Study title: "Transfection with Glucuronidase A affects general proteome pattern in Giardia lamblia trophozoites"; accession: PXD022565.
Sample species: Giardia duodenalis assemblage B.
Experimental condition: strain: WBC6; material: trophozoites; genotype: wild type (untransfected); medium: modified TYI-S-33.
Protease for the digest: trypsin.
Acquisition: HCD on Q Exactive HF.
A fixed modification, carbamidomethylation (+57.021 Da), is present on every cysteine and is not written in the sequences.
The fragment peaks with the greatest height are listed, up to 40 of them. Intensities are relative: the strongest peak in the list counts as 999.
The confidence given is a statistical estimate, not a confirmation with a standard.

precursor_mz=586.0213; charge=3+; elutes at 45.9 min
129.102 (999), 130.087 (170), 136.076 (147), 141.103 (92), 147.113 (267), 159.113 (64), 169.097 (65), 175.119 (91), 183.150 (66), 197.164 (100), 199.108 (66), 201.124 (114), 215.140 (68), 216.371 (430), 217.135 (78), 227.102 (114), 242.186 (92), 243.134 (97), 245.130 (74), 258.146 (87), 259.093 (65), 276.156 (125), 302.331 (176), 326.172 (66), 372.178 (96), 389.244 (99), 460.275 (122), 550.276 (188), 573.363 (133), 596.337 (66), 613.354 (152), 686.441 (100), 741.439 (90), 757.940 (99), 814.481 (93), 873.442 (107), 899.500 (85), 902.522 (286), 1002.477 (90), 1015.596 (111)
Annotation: [(147.113, "y1"), (276.156, "y2"), (389.244, "y3"), (460.275, "y4"), (573.363, "y5"), (686.441, "y6"), (902.522, "y8"), (1015.596, "y9"), (757.940, "y13^2"), (814.481, "y14^2"), (242.186, "b2"), (613.354, "b5"), (741.439, "b6"), (129.102, "y1-H2O"), (130.087, "y1-NH3"), (258.146, "y2-H2O"), (596.337, "b5-NH3"), (372.178, "internal LEE")]
Possible identities:
1) KLEEIKLSEILALEK [0.99]
Modifications: none | Calculated mass: 1755.0394 Da | Precursor mass error: +1.5 ppm | Explained intensity: 57% | Bonds covered: 11 of 14 | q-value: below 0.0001 | Taxon: Giardia duodenalis | Order taken from the database: E3-I5, S8-E9